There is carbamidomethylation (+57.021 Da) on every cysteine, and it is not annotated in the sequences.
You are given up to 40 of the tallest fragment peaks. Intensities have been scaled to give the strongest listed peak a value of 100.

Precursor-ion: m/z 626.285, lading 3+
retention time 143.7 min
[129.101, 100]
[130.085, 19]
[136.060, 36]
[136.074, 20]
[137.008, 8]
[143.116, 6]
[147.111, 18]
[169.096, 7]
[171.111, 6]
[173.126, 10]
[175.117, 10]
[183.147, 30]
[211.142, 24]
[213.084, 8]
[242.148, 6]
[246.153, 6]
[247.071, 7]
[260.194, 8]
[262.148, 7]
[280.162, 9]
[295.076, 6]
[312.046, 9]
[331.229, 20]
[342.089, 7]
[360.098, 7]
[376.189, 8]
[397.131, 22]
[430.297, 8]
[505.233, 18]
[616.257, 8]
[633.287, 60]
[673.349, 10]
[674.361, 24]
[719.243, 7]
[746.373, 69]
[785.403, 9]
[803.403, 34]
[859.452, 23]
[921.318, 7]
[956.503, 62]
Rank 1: EDDMLDMAPLLQENSR
P(correct): 0.99
Cleavages seen: 10 of 15 | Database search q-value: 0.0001 | Measured neutral mass: 1875.833 Da
Fragment assignments: y1 at 175.117 | y2 at 262.148 | b3-H2O at 342.089 | b3 at 360.098 | y3 at 376.189 | y4 at 505.233 | y5-NH3 at 616.257 | y5 at 633.287 | b6 at 719.243 | y6 at 746.373 | y7 at 859.452 | b8 at 921.318 | y8 at 956.503

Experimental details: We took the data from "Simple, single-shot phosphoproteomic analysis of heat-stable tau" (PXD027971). The study's record names Macaca mulatta and Rattus norvegicus. Enzyme used for proteolysis: trypsin. Acquisition was done on Q Exactive.